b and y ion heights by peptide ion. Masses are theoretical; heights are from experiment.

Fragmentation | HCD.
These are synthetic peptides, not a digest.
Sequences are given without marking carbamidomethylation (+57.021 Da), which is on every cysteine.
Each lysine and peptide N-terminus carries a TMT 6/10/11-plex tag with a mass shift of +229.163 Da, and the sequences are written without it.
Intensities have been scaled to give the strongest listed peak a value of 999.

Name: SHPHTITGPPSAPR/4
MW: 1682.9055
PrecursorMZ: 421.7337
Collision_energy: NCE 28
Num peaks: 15
175.119 240 y1
264.150 60 y5 2+
272.172 70 y2
312.677 80 y6 2+
343.209 50 y3
344.690 60 b4 2+
354.196 30 b8 3+
395.214 310 b5 2+
430.241 270 y4
454.261 230 b2
502.280 50 b7 2+
527.294 909 y5
530.790 999 b8 2+
579.317 60 b9 2+
688.373 40 b4

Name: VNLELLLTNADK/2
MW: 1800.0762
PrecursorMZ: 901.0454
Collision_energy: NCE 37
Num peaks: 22
329.239 410 b1
376.276 999 y1
443.282 400 b2
491.303 160 y2
556.366 200 b3
562.340 170 y3
676.383 170 y4
685.408 609 b4
777.430 250 y5
798.492 440 b5
890.514 220 y6
911.576 370 b6
1003.599 150 y7
1024.660 150 b7
1116.683 100 y8
1125.708 50 b8
1239.751 30 b9
1245.725 60 y9
1310.788 20 b10
1358.809 30 y10
1425.815 50 b11
1472.852 40 y11

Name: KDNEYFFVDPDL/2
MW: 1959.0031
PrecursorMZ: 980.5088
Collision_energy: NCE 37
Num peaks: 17
132.102 10 y1
247.129 90 y2
344.182 390 y3
459.209 80 y4
587.428 100 b1
628.340 999 b6 2+
701.874 380 b7 2+
702.455 90 b2
751.408 50 b8 2+
808.922 290 b9 2+
816.498 60 b3
945.541 160 b4
1108.604 160 b5
1255.672 150 b6
1402.741 80 b7
1501.809 10 b8
1616.836 40 b9

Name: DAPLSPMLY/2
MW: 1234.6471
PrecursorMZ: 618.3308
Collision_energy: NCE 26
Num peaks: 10
182.081 60 y1
295.165 160 y2
345.197 20 b1
416.234 50 b2
426.206 10 y3
523.258 150 y4
626.371 130 b4
713.403 679 b5
941.496 999 b7
1054.580 80 b8

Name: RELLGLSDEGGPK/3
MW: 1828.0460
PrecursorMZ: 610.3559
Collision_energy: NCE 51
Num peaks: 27
193.639 220 b1 2+
237.168 350 y2 2+
258.161 450 b2 2+
314.703 200 b3 2+
371.245 100 b4 2+
376.276 999 y1
386.271 290 b1
399.755 360 b5 2+
456.297 70 b6 2+
473.328 529 y2
499.813 50 b7 2+
515.314 210 b2
530.350 210 y3
557.327 200 b8 2+
587.371 370 y4
621.848 10 b9 2+
628.398 150 b3
716.414 90 y5
741.482 110 b4
798.503 340 b5
831.441 40 y6
911.588 30 b6
918.473 30 y7
998.620 20 b7
1088.578 10 y9
1113.646 120 b8
1242.689 10 b9

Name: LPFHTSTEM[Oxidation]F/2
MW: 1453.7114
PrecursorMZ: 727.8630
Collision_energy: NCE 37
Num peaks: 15
166.086 80 y1
313.122 130 y2
343.254 519 b1
413.245 430 b5 2+
440.307 110 b2
456.761 80 b6 2+
507.285 60 b7 2+
571.806 170 b8 2+
587.375 999 b3
645.323 40 b9 2+
724.434 400 b4
825.482 140 b5
912.514 70 b6
1013.562 80 b7
1142.604 60 b8

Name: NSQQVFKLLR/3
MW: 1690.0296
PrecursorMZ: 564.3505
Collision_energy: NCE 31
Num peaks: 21
175.119 669 y1
288.203 40 y2
344.213 60 b1
379.776 20 y4 2+
401.287 30 y3
431.245 80 b2
453.310 60 y5 2+
502.845 40 y6 2+
559.304 150 b3
566.874 50 y7 2+
630.903 60 y8 2+
645.882 460 b7 2+
674.419 160 y9 2+
687.362 220 b4
702.424 559 b8 2+
758.966 999 b9 2+
786.431 100 b5
905.613 80 y5
933.499 30 b6
1004.682 30 y6
1132.740 20 y7

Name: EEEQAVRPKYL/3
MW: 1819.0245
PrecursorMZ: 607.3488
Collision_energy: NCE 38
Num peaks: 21
132.102 30 y1
295.165 80 y2
359.213 250 b1
375.242 120 y4 2+
453.292 70 y5 2+
488.255 340 b2
502.826 80 y6 2+
536.285 539 b7 2+
538.345 70 y7 2+
602.374 669 y8 2+
617.298 669 b3
652.423 110 y3
666.896 310 y9 2+
731.417 290 y10 2+
745.357 410 b4
749.476 999 y4
816.394 519 b5
905.577 20 y5
915.462 130 b6
1071.563 30 b7
1075.682 20 y7

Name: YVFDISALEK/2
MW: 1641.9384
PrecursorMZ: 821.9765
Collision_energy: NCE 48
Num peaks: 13
376.276 310 y1
393.234 999 b1
492.302 330 b2
505.318 130 y2
618.402 60 y3
639.370 90 b3
689.440 40 y4
754.397 529 b4
776.472 50 y5
867.481 60 b5
889.556 30 y6
954.513 60 b6
1025.551 10 b7

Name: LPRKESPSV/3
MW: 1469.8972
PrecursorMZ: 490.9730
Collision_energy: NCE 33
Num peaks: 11
118.086 275 y1
205.118 200 y2
298.708 200 b3 2+
302.171 999 y3
343.254 625 b1
389.203 200 y4
541.858 399 b5 2+
564.832 649 y8 2+
585.374 100 b6 2+
677.416 125 b8 2+
875.504 50 y6

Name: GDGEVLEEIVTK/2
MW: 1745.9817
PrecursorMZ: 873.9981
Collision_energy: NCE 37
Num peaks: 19
287.192 80 b1
376.276 999 y1
402.219 739 b2
459.240 200 b3
477.323 799 y2
576.392 549 y3
588.283 769 b4
687.351 529 b5
689.476 310 y4
800.435 390 b6
818.518 270 y5
929.478 480 b7
947.561 300 y6
1058.520 989 b8
1060.645 300 y7
1159.714 110 y8
1171.604 490 b9
1270.673 280 b10
1345.778 160 y10

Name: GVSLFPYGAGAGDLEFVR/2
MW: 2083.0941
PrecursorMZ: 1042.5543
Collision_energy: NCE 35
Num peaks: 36
175.119 200 y1
274.187 30 y2
287.192 180 b1
386.260 250 b2
421.256 150 y3
473.292 500 b3
550.298 40 y4
586.376 699 b4
663.382 629 y5
676.336 20 y13 2+
733.445 749 b5
749.870 10 y14 2+
778.409 20 y6
830.497 20 b6
835.431 40 y7
906.468 30 y8
963.489 90 y9
993.561 90 b7
1034.526 60 y10
1050.582 60 b8
1091.548 160 y11
1121.619 70 b9
1178.641 40 b10
1249.678 40 b11
1254.611 100 y12
1306.699 10 b12
1351.664 999 y13
1421.726 120 b13
1498.733 300 y14
1534.810 10 b14
1611.817 80 y15
1663.853 40 b15
1698.849 190 y16
1797.917 30 y17
1810.921 10 b16
1909.990 30 b17

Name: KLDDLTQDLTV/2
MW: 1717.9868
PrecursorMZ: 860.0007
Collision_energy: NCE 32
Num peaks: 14
219.134 60 y2
522.329 40 b5 2+
572.853 60 b6 2+
587.428 10 b1
636.882 90 b7 2+
694.395 999 b8 2+
750.937 310 b9 2+
801.461 150 b10 2+
815.539 20 b3
930.566 30 b4
1043.650 20 b5
1144.698 20 b6
1272.756 10 b7
1387.783 20 b8